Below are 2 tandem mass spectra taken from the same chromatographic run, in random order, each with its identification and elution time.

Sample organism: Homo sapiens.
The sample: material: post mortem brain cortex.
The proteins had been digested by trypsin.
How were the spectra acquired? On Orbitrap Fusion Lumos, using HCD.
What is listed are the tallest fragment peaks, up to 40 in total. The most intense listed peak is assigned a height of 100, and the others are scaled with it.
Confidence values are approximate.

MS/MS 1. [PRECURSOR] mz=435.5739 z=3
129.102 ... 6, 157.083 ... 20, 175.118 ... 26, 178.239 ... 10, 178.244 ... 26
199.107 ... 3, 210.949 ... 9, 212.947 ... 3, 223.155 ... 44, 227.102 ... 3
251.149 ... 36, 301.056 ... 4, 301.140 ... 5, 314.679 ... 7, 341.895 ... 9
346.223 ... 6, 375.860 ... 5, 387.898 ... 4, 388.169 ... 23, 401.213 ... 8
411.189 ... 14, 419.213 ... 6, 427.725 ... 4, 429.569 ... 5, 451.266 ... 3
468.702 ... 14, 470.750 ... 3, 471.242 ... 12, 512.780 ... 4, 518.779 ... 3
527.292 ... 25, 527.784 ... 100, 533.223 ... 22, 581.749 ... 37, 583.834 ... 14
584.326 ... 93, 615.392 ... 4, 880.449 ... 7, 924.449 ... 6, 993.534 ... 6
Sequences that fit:
1. HLLSPQ(deam)RAPER, 98%
Identified fragments:
  175.12 y1 +R
  401.21 y3 +PE
  314.68 y5++ +RA
  427.73 y7++ +PQ(deam)
  471.24 y8++ +S
  527.78 y9++ +L
  584.33 y10++ +L
  251.15 b2 +HL
  451.27 b4 +LS
  419.21 y7-NH3++
  924.45 y8-NH3
  518.78 y9-H2O++
  346.22 b3-H2O
  223.16 a2
  429.57 p-H2O+++
  199.11 PQ(deam)-CO internal
  227.10 PQ(deam) internal
Retention time: 17.5 min

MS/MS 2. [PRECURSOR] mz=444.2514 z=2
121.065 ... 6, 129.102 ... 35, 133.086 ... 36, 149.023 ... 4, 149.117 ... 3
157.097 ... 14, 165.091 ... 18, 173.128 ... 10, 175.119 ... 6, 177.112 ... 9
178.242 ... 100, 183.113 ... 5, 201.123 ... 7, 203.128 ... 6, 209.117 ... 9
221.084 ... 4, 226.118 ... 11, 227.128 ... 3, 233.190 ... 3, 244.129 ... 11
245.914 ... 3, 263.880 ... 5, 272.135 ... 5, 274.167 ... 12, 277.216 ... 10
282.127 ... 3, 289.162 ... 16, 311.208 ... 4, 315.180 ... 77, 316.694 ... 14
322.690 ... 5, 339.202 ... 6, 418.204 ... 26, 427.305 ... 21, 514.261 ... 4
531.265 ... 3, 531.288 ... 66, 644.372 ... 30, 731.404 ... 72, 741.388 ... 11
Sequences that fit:
1. (carb)-LSILENR, 85%
Identified fragments:
  175.12 y1 +R
  289.16 y2 +N
  418.20 y3 +E
  531.29 y4 +L
  644.37 y5 +I
  322.69 y5++
  731.40 y6 +S
  157.10 b1 +(carb)-L
  244.13 b2 +S
  272.14 y2-NH3
  514.26 y4-NH3
  226.12 b2-H2O
  339.20 b3-H2O
  129.10 a1
  173.13 SI-CO internal
  183.11 SI-H2O internal
  201.12 SI internal
Retention time: 45.1 min